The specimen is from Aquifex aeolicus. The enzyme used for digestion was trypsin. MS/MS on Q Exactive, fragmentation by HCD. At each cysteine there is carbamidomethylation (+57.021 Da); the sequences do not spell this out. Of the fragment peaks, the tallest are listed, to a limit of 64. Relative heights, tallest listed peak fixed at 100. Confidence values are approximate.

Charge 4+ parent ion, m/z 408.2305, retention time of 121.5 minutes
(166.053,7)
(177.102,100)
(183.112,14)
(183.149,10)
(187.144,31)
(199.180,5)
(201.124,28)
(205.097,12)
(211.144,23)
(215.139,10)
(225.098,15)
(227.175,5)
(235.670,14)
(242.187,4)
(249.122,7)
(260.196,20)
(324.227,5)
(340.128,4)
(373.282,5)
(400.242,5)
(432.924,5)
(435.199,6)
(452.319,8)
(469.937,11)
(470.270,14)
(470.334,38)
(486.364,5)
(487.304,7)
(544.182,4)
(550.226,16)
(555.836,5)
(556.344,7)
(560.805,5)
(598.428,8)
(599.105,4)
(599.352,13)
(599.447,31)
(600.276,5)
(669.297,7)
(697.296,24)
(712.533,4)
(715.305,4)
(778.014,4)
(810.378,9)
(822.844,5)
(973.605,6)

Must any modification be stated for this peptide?
None.

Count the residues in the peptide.
It has 14 residues.

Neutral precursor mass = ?
1628.893 Da, where the mass equals 4 times (m/z − 1.00728).

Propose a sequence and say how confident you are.
GFEVSHDFLKPLLK (secure)

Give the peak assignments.
y2 at 260.196; y3 at 373.282; y3++ at 187.144; y4 at 470.334; y4++ at 235.670; y5 at 598.428; y8 at 973.605; y8++ at 487.304; y9++ at 555.836; y10++ at 599.352; y11+++ at 432.924; b2 at 205.097; y2-H2O at 242.187; y4-H2O at 452.319; a2 at 177.102; internal PL-CO at 183.149; internal LL-CO at 199.180; internal PL at 211.144; internal SH at 225.098; internal LL at 227.175; internal PLL at 324.227